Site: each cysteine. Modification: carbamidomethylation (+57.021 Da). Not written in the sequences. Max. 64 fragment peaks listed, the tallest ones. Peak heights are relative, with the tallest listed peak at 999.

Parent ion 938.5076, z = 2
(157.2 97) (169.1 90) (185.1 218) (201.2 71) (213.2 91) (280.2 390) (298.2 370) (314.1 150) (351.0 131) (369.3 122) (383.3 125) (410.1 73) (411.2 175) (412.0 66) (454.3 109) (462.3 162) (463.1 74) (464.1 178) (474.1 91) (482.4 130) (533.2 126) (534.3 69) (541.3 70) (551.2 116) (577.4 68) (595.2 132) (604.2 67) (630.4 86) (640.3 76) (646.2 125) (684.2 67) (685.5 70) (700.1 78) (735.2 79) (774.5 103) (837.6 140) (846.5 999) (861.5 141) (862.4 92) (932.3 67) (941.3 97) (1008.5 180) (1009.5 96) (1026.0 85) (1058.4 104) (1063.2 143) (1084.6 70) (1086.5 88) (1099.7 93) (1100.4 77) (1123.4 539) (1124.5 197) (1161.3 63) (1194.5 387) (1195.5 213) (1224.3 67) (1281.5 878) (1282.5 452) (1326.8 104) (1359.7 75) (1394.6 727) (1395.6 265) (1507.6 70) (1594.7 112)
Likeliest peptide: LAPSILSADFSQLAESVK
P(correct): 0.99
Modifications: none; Formula: C84H138N20O28; Theoretical neutral mass: 1874.9989 Da; Precursor mass error: +0.9 ppm; Explained intensity: 68%; Cleavages seen: 13 of 17; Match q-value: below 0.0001; Protein: Ribulose-phosphate 3-epimerase (rpe, D6GS82); Precursor neutral mass: 1875.001 Da; Order not shown by the fragments: L1-A2, E15-K18
Peak identities:
157.2: a2
185.1: b2
351.0: b4-H2O
369.3: b4
454.3: a5
462.3: y4
464.1: b5-H2O
482.4: b5
533.2: y5
577.4: b6-H2O
595.2: b6
646.2: y6
735.2: b8-H2O
774.5: y7
837.6: y16-H2O++
846.5: y16++
861.5: y8
862.4: y8 isotope
1008.5: y9
1009.5: y9 isotope
1084.6: b11-H2O
1123.4: y10
1124.5: y10 isotope
1194.5: y11
1195.5: y11 isotope
1281.5: y12
1282.5: y12 isotope
1394.6: y13
1395.6: y13 isotope
1507.6: y14
1594.7: y15

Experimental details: Material from Filifactor alocis was analysed. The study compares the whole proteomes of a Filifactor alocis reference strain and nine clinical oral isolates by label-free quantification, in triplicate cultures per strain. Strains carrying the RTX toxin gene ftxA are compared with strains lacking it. Experimental condition: material: cells; medium: fastidious anaerobe agar; time: 3 days; extract: tryptic digest (PreOmics iST). The proteins underwent trypsin digestion. Setup: Orbitrap Fusion, HCD. Fragments were measured at unit resolution, so match them within 0.5 m/z.